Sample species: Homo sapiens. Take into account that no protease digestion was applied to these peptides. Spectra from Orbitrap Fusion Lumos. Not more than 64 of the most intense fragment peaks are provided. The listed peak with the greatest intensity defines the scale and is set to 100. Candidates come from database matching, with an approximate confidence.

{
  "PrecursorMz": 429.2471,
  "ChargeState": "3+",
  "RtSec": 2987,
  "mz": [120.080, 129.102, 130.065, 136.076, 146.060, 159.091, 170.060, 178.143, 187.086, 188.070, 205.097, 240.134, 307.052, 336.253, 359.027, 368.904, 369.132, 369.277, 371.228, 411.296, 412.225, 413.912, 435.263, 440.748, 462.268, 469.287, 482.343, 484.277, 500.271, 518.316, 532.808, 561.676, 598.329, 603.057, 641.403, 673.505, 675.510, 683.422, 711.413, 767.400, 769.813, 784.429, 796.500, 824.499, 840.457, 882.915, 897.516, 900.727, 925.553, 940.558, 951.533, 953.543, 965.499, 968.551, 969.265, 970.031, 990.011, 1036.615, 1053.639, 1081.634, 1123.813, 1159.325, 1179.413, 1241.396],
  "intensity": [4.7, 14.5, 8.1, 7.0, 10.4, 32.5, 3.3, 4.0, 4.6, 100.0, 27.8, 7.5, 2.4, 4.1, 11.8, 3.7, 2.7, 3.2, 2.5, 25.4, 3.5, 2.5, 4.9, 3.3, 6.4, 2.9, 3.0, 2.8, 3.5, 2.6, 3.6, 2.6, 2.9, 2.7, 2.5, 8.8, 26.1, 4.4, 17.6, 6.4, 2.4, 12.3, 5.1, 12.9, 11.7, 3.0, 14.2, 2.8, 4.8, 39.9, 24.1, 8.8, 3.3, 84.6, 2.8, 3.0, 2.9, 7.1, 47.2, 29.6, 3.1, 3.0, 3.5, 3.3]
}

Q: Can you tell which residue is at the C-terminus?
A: Tryptophan (W)

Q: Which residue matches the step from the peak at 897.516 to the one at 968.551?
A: Gap 71.035: alanine (A), residue mass 71.037.

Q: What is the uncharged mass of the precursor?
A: 1284.719 Da [(m/z − 1.00728) × 3].

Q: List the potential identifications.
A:
#1 KEIEQRLALW [confident]

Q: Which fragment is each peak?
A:
mz,ion
968.55,b8
1053.64,a9
940.56,a8
159.09,immonium W
1081.63,b9
205.10,y1
951.53,b8-NH3
897.52,b7
784.43,b6
240.13,b2-H2O
767.40,b6-NH3
187.09,y1-H2O
532.81,b9-NH3²⁺
500.27,b4
440.75,b7-NH3²⁺
469.29,QRLA internal
371.23,b3

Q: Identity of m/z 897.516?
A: That peak, m/z 897.516, is b7: the first 7 residues (KEIEQRL), charge 1+.

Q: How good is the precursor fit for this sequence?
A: The m/z should be 429.2470 in theory, so the error is +0.3 ppm.

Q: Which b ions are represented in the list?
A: b3, b4, b6, b7, b8 and b9.